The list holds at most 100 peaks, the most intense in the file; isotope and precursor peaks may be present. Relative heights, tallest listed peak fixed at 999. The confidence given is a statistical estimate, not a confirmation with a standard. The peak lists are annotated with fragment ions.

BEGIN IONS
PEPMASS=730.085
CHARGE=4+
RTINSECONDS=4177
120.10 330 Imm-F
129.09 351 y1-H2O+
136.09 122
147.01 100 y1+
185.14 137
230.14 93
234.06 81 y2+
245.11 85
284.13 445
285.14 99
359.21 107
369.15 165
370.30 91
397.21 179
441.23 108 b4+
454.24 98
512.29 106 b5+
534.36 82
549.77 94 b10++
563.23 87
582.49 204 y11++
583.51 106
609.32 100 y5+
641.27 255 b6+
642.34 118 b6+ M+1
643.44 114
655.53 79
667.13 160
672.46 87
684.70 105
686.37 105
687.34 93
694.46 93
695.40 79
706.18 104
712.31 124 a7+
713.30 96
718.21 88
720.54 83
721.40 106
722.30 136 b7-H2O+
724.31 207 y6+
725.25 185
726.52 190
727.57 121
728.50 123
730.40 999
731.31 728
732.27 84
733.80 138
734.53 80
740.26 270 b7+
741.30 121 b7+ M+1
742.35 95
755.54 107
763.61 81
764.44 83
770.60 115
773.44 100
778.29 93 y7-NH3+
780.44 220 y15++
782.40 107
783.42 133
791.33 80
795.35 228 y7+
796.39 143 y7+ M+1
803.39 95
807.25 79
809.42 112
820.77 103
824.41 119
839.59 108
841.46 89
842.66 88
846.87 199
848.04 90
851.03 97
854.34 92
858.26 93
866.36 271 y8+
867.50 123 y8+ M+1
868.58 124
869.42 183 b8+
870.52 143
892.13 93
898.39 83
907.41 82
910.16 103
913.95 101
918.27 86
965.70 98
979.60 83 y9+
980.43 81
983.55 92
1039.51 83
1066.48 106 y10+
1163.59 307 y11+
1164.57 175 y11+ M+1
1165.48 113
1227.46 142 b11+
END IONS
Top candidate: SHCIAEVENDEMPADLPSLAADFVESK (0.99)
Chemical formula: C124H193N31O46S2
Matched intensity: 33%
Bond coverage: 17 of 26
Protein match: Albumin (ALB, P02768)
Protein's organism: Homo sapiens
Measured neutral mass: 2916.311 Da

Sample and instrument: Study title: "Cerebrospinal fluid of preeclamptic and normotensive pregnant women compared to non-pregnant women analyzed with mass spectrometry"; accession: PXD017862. In terms of species, the sample is from Homo sapiens. Conditions of this sample: material: cerebrospinal fluid; clinical group: non-pregnant. Cleaved with trypsin. Run on Orbitrap Fusion Lumos, fragmented with HCD. Fragments were measured at unit resolution, so match them within 0.5 m/z.